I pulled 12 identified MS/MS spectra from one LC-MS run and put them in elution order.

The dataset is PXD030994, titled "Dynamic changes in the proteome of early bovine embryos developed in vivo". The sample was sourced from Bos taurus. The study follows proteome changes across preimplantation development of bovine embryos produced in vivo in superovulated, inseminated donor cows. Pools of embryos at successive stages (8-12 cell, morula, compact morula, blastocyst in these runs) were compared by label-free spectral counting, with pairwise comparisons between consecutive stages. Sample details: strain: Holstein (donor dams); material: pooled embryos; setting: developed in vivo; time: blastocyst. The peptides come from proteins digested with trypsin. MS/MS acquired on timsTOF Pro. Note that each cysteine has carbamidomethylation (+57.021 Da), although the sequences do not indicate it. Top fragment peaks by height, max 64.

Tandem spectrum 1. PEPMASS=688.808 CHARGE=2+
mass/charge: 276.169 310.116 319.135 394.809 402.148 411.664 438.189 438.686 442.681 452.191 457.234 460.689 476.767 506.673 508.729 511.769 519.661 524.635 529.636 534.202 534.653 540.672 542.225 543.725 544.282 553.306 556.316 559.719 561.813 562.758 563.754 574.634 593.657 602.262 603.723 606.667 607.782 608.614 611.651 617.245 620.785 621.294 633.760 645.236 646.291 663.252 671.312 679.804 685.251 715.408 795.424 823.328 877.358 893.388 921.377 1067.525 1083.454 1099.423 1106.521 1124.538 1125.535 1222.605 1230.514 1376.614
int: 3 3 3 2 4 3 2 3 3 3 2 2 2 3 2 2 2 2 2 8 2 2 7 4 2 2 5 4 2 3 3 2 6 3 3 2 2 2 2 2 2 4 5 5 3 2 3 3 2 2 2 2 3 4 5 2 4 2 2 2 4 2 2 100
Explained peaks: 534.202: b5, 542.225: b10(2+), 645.236: b6-H2O, 556.316: y4, 1083.454: b10, 679.804: parent-H2O(2+), 310.116: b3, 276.169: y2-H2O, 1106.521: y10-H2O, 1230.514: b11, 1067.525: y9, 663.252: b6, 1124.538: y10, 460.689: b9(2+)
ID: HDGSHEGTVYFK
Conf.: 99%
PTMs: none
Molecular formula: C61H85N17O20
Organism: Bos taurus
Observed mass: 1375.601 Da
Stretches of unproven order: H1-D2, S4-H5, G7-T8

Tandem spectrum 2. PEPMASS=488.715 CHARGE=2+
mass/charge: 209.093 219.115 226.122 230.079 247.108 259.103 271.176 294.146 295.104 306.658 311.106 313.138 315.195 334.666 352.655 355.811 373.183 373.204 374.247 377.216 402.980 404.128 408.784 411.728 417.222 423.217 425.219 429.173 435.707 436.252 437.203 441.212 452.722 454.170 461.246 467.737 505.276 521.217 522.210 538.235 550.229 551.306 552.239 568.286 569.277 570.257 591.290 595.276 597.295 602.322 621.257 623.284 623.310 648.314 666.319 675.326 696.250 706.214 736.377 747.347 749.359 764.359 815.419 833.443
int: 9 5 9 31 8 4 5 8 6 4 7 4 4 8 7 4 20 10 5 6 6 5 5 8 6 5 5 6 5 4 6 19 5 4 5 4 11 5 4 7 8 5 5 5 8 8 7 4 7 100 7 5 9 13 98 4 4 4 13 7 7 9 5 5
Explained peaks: 602.322: y5-CH4SO, 666.319: y5, 373.183: int. PQF, 441.212: y3, 505.276: y4-CH4SO, 294.146: y2, 569.277: y4, 247.108: b2-CH4SO, 311.106: b2, 749.359: y6-CH4SO, 377.216: y3-CH4SO, 552.239: y4-NH3
ID: YM[+15.9949]PQFM[+15.9949]K
Conf.: 99%
PTMs: oxidation on M2 and oxidation on M6
Molecular formula: C44H65N9O12S2
Organism: Bos taurus
Observed mass: 975.415 Da
Stretches of unproven order: Y1-M2, M6-K7

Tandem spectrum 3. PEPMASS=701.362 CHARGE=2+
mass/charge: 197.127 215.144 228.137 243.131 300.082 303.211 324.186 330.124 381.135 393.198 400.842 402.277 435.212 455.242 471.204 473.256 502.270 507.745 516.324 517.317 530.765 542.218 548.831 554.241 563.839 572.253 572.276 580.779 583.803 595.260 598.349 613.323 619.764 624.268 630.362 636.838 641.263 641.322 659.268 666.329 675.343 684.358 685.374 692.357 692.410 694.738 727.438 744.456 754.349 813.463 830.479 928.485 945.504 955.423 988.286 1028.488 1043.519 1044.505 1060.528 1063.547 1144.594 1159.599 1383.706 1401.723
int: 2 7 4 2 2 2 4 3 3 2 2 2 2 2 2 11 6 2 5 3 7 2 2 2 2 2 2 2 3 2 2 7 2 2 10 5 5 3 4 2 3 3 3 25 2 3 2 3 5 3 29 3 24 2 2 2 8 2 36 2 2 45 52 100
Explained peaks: 1401.723: parent, 1159.599: y10, 1060.528: y9, 830.479: y7, 692.357: parent-H2O(2+), 945.504: y8, 473.256: y8(2+), 630.362: y5, 530.765: y9(2+), 641.263: b6-H2O, 516.324: y4, 754.349: b7-H2O, 636.838: y11(2+), 324.186: b3-H2O, 928.485: y8-NH3, 330.124: int. VDD, 243.131: b2, 554.241: b5-H2O, 303.211: y2, 572.253: b5, 402.277: y3
ID: ELVDDSINNVRK
Conf.: 99%
PTMs: none
Molecular formula: C58H100N18O22
Organism: Bos taurus
Observed mass: 1400.709 Da
Stretches of unproven order: S6-I7, R11-K12

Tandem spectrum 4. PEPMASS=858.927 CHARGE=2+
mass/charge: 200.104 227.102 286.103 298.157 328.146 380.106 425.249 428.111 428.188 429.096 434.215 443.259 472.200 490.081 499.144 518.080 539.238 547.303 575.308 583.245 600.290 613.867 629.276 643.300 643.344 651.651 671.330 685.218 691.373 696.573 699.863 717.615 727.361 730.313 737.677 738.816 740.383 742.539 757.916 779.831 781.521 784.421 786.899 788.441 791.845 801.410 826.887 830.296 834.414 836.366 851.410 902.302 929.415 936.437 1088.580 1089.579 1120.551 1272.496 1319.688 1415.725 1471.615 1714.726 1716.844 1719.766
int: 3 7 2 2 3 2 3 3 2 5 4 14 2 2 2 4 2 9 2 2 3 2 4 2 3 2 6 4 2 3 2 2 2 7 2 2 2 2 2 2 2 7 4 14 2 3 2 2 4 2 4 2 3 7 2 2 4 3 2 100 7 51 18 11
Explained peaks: 1415.725: y14, 1716.844: parent, 788.441: y8, 547.303: y5, 730.313: b7, 434.215: y4, 629.276: b6, 929.415: b9, 328.146: int. PET, 801.410: y16(2+), 757.916: y15(2+), 1089.579: y11 isotope, 1088.580: y11, 699.863: y14-NH3(2+)
ID: DSVPETTQAAAVLETGK
Conf.: 90%
PTMs: none
Molecular formula: C72H121N19O29
Organism: Bos taurus
Observed mass: 1715.839 Da
Stretches of unproven order: P4-T6, Q8-A9, A10-V12, E14-K17

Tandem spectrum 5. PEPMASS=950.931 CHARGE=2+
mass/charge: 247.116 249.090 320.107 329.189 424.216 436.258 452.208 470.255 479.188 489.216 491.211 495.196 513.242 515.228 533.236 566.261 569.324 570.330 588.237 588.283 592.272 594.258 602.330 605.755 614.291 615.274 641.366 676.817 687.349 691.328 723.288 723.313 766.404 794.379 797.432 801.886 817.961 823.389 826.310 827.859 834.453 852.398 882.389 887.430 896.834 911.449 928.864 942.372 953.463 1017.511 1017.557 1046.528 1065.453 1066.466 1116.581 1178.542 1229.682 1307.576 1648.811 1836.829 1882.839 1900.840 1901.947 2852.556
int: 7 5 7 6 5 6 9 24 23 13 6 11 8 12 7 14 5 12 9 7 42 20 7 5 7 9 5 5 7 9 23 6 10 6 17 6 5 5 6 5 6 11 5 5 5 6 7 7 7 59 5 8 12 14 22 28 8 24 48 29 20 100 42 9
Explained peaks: 1900.840: parent, 592.272: y5, 1178.542: y10, 1307.576: y11, 479.188: y4, 594.258: b5, 566.261: a5, 1065.453: y9, 495.196: b4, 691.328: y6, 533.236: y9(2+), 723.313: b6, 827.859: y14(2+)
ID: M[+15.9949]VTM[+15.9949]VEIDQMVIDGCK
Conf.: 90%
PTMs: oxidation on M1 and oxidation on M4
Molecular formula: C77H133N19O28S4
Organism: Bos taurus
Observed mass: 1899.847 Da
Stretches of unproven order: M1-V2, T3-M4, D8-M10, D13-K16

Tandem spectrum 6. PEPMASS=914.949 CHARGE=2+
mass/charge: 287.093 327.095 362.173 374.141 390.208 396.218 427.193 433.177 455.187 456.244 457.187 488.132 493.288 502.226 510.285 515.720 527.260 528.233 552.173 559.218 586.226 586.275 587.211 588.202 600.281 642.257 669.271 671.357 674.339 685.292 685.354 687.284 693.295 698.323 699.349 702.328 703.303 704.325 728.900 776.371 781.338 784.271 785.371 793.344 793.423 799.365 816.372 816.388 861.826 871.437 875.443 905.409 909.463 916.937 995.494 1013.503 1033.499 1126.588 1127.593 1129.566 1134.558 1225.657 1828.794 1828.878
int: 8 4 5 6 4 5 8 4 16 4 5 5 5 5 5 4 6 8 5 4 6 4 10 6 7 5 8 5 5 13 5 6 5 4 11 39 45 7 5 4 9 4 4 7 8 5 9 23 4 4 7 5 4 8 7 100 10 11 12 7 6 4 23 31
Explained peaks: 1013.503: y9, 703.303: b7, 702.328: y6, 1828.878: parent, 816.388: b8, 455.187: b5-H2O, 685.292: b7-H2O, 1127.593: y10 isotope, 1126.588: y10, 587.211: b6-NH3, 287.093: b3, 995.494: y9-H2O, 586.226: b6-H2O, 799.365: b8-NH3, 1225.657: y11
ID: NGDSVMVLPTIPEEEAK
Conf.: 90%
PTMs: none
Molecular formula: C78H129N19O29S
Organism: Bos taurus
Observed mass: 1827.883 Da
Stretches of unproven order: N1-D3, S4-M6, P9-I11, P12-K17

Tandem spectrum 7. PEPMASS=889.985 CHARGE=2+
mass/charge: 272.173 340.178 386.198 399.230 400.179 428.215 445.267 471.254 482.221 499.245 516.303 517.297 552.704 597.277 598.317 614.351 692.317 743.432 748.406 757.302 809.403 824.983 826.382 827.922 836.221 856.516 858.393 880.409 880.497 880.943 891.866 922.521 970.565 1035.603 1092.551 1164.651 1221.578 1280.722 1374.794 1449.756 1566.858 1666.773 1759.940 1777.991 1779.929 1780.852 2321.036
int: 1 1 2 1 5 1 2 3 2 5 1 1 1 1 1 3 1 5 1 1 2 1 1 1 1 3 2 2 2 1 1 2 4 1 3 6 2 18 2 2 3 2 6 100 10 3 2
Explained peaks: 1280.722: y13, 743.432: y8, 499.245: b5, 970.565: y10, 856.516: y9, 471.254: a5, 482.221: b5-NH3, 1449.756: y15-NH3, 809.403: b8, 445.267: y4, 516.303: y5, 428.215: b4
ID: VNVDAPNVNIGGLAANLK
Conf.: 90%
PTMs: none
Molecular formula: C77H131N23O25
Organism: Bos taurus
Observed mass: 1777.955 Da
Stretches of unproven order: V1-D4, P6-V8, G11-L13, A15-K18

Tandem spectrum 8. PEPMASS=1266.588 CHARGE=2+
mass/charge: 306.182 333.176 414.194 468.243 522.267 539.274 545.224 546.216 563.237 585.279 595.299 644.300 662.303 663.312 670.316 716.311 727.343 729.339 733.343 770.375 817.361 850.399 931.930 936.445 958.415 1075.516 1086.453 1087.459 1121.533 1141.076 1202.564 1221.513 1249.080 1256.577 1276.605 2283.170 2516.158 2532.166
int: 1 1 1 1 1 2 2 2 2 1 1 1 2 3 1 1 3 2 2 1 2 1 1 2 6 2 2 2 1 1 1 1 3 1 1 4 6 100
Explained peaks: 2532.166: parent, 958.415: y9, 727.343: y7, 1087.459: y11 isotope, 662.303: b6, 733.343: b7, 546.216: b5-NH3, 1086.453: y11, 545.224: b5-H2O, 563.237: b5, 817.361: b8-NH3, 539.274: y5, 716.311: b7-NH3, 468.243: y4, 644.300: b6-H2O, 1202.564: y25(2+), 1256.577: y13, 1276.605: b13, 670.316: y6
ID: QAFTDVATGSLGQGLGAACGMAYTGK
Conf.: 90%
PTMs: only the fixed ones
Molecular formula: C107H170N30O37S2
Organism: Bos taurus
Observed mass: 2531.161 Da
Stretches of unproven order: A2-D5, T8-Q13, G14-L15, G16-A17, A18-C19, Y23-K26

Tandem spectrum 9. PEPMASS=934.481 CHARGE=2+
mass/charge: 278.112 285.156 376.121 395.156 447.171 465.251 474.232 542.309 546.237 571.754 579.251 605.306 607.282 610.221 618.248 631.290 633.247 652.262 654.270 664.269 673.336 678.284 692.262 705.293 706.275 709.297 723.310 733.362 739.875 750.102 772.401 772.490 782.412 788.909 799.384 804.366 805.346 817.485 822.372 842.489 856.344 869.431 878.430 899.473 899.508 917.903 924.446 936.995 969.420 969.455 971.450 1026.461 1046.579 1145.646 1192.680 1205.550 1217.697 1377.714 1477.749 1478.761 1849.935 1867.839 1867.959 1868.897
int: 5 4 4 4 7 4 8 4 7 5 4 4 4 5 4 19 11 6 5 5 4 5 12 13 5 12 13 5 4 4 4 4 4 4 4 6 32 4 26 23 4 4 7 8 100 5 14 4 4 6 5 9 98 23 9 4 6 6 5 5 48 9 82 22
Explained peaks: 899.508: y9, 1046.579: y10, 805.346: b7-NH3, 822.372: b7, 842.489: y8, 1145.646: y11, 705.293: b6-H2O, 723.310: b6, 1026.461: b9, 474.232: b4-H2O, 804.366: b7-H2O, 1478.761: y14 isotope, 278.112: int. YN, 706.275: b6-NH3, 1477.749: y14
ID: LYNTCAVFGPDGTLLVK
Conf.: 90%
PTMs: only the fixed ones
Molecular formula: C85H134N20O25S
Organism: Bos taurus
Observed mass: 1866.947 Da
Stretches of unproven order: L1-N3, T4-A6, P10-K17

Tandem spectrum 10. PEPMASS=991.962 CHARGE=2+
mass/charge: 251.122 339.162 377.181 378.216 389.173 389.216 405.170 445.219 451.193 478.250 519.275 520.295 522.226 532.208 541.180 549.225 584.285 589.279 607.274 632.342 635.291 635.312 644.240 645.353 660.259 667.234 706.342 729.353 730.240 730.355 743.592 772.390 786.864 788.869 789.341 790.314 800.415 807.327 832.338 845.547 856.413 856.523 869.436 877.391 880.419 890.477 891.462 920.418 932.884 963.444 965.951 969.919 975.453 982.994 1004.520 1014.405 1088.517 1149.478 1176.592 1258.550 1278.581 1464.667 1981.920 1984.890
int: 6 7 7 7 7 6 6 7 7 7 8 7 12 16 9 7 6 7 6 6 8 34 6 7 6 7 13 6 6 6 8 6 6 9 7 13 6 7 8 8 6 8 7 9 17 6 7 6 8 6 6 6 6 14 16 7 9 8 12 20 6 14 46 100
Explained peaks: 635.312: y5, 1004.520: y9, 532.208: b4, 706.342: y6, 790.314: b6-NH3, 1176.592: y11, 522.226: y4, 451.193: y3, 377.181: int. QFT, 807.327: b6, 389.216: int. LQF, 660.259: b5, 890.477: y8
ID: EECLQFTANALALAM[+15.9949]ER
Conf.: 99%
PTMs: oxidation on M15
Molecular formula: C83H135N23O29S2
Observed mass: 1981.909 Da
Stretches of unproven order: E1-L4, T7-A8, A10-L11, M15-R17

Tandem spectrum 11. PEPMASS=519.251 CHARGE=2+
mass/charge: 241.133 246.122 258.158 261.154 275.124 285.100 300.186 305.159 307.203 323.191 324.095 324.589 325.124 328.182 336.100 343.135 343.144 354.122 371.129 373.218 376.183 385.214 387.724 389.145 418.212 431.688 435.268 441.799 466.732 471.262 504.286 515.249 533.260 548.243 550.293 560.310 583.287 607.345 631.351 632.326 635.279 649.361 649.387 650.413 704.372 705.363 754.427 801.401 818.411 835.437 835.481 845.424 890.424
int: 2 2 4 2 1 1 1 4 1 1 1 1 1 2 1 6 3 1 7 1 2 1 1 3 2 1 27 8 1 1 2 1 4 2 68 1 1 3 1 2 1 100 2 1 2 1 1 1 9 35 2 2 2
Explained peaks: 649.361: y5, 550.293: y4, 835.437: y6, 435.268: y3, 818.411: y6-NH3, 371.129: b3-H2O, 533.260: y4-NH3, 305.159: y2-NH3, 389.145: b3, 328.182: int. VDI, 376.183: int. DIF, 631.351: y5-H2O
ID: DSWVDIFR
Conf.: 99%
PTMs: none
Molecular formula: C48H68N12O14
Organism: Bos taurus
Observed mass: 1036.487 Da
Stretches of unproven order: D1-S2, I6-R8

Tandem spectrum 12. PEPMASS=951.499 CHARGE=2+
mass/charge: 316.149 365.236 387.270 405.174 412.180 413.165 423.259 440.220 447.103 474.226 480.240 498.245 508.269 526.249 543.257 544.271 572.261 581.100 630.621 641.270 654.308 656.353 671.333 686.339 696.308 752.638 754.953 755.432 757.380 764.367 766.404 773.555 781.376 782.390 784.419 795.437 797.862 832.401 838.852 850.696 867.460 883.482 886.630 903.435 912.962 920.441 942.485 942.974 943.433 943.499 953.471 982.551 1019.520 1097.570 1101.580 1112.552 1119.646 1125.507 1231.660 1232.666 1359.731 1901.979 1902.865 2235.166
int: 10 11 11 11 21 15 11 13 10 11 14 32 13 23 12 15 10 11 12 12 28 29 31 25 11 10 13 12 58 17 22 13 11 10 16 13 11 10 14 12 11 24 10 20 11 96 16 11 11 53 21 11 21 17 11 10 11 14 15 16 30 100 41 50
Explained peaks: 1901.979: parent, 920.441: y8, 757.380: y7, 671.333: b6, 1359.731: y12, 654.308: b6-NH3, 686.339: y6, 883.482: b8, 526.249: b5-NH3, 766.404: b7-H2O, 412.180: b4-H2O, 1019.520: y9, 903.435: y8-NH3, 1232.666: y11 isotope, 784.419: b7, 942.485: parent-H2O(2+), 1231.660: y11, 413.165: b4-NH3, 1101.580: y10-NH3, 942.974: parent-NH3(2+), 982.551: b9, 316.149: int. SDL
ID: QVSDLQLVVYAFTSFGK
Conf.: 90%
PTMs: none
Molecular formula: C89H136N20O26
Organism: Bos taurus
Observed mass: 1900.983 Da
Stretches of unproven order: Q1-L5, F12-K17